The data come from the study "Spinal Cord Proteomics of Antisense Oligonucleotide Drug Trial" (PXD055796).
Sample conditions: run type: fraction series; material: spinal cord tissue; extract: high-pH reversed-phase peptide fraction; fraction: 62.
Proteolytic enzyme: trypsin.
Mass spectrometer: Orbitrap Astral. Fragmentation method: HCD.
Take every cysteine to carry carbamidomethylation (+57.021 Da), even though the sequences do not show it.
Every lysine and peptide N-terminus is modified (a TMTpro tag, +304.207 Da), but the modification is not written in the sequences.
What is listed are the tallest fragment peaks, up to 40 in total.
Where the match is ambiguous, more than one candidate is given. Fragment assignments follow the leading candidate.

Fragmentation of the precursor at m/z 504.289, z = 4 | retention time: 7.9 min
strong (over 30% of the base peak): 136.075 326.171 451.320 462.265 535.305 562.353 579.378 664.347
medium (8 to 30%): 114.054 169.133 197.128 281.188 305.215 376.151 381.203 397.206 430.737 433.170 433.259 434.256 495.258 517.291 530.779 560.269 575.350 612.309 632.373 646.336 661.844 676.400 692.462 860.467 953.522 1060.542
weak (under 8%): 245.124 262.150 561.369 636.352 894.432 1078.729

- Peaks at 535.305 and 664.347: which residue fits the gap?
  Observed 129.042, residue mass 129.043, matched to glutamate (E).

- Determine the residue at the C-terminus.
  Lysine (K).

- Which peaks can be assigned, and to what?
  664.347  b3
451.320  y1
579.378  y2
136.075  imm. Y
326.171  internal-EPV
562.353  y2-NH3
535.305  b2
692.462  y3
434.256  b1
517.291  b2-H2O
197.128  internal-PV
397.206  internal-PVEA
560.269  internal-PVEAY
169.133  internal-PV-CO
1060.542  b7
646.336  b3-H2O
305.215  intact tag
860.467  b5
636.352  a3
561.369  y2-H2O

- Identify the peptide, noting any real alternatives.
  ETEPVEAYVIQK (secure, 99%)

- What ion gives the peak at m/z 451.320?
  The peak at m/z 451.320 is assigned to y1, which represents the last residue (K), charge 1+.

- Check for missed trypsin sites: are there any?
  None present.